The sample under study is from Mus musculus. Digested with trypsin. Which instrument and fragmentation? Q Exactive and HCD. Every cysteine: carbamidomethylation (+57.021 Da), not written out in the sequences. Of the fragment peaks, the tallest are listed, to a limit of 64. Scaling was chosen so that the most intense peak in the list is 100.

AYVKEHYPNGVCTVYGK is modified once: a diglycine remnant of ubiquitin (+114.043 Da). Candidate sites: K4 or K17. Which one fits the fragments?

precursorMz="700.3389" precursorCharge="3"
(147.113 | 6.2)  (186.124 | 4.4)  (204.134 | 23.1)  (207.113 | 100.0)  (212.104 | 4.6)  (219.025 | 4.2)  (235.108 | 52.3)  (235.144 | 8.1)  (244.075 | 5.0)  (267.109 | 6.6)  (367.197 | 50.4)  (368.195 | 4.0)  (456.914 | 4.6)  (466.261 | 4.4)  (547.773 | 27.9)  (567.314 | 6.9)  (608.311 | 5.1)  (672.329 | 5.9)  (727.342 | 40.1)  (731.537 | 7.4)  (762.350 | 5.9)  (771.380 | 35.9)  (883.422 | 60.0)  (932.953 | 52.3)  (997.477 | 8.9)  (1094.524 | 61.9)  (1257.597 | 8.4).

For y3+ at 367.197, y6+ at 727.342 and y10+ at 1094.524, K4 gives a match and placement on K17 gives none. The modification is placed on K4, which gives AYVK(+114.04)EHYPNGVCTVYGK.

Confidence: 99%
Assignments: 147.113 y1+; 186.124 y2-H2O+; 204.134 y2+; 207.113 a2+; 212.104 int(PN); 235.108 b2+; 267.109 int(EH); 367.197 y3+; 368.195 int(PNGV); 466.261 y4+; 547.773 y10++; 567.314 y5+; 608.311 int(VK(+114.04)EH); 727.342 y6+; 762.350 y13++; 932.953 y15++; 997.477 y9+; 1094.524 y10+; 1257.597 y11+